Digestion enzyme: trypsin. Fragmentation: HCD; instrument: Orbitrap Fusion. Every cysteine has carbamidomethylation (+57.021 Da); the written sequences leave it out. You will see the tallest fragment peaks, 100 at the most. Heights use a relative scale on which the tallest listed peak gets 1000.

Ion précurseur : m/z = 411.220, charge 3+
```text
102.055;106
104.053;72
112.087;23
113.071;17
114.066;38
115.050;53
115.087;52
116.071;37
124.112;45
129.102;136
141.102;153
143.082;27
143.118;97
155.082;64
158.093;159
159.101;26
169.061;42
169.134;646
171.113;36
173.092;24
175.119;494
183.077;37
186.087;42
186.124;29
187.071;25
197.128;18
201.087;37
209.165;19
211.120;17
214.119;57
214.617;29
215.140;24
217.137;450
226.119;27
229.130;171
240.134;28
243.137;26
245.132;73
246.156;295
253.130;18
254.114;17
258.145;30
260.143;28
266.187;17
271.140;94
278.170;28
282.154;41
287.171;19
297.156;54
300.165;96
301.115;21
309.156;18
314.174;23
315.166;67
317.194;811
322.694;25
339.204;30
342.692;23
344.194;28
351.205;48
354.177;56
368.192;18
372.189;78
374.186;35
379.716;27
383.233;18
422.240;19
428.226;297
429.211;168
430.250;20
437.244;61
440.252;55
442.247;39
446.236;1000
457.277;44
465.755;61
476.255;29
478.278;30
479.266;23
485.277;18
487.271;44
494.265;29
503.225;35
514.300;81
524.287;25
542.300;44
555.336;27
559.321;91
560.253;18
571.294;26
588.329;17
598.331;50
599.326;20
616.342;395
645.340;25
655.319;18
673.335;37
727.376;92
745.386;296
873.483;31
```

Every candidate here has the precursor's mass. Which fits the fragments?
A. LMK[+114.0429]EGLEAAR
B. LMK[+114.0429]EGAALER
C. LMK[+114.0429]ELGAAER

Candidate A, LMK[+114.0429]EGLEAAR.

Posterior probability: 99%
Ions assigned: 102.06 is imm(E), 104.05 is imm(M), 112.09 is imm(R-NH3), 115.09 is AA-CO internal, 143.08 is AA internal, 143.12 is GL-CO internal, 158.09 is y1-NH3, 159.10 is y3^2, 169.06 is EG-H2O internal, 171.11 is GL internal, 173.09 is EA-CO internal, 175.12 is y1, 183.08 is EA-H2O internal, 187.07 is EG internal, 201.09 is EA internal, 214.62 is y4-H2O^2, 217.14 is a2, 229.13 is y2-NH3, 245.13 is b2, 246.16 is y2, 300.17 is y3-NH3, 314.17 is LEA internal, 317.19 is y3, 344.19 is K[+114.0429]E-CO internal, 354.18 is K[+114.0429]E-H2O internal, 372.19 is K[+114.0429]E internal, 374.19 is MK[+114.0429] internal, 428.23 is y4-H2O, 429.21 is y4-NH3, 446.24 is y4, 487.27 is b3, 494.27 is y8^2, 503.23 is MK[+114.0429]E internal, 542.30 is y5-NH3, 559.32 is y5, 560.25 is MK[+114.0429]EG internal, 598.33 is y6-H2O, 616.34 is y6, 645.34 is a5, 655.32 is b5-H2O, 673.34 is b5, 727.38 is y7-H2O, 745.39 is y7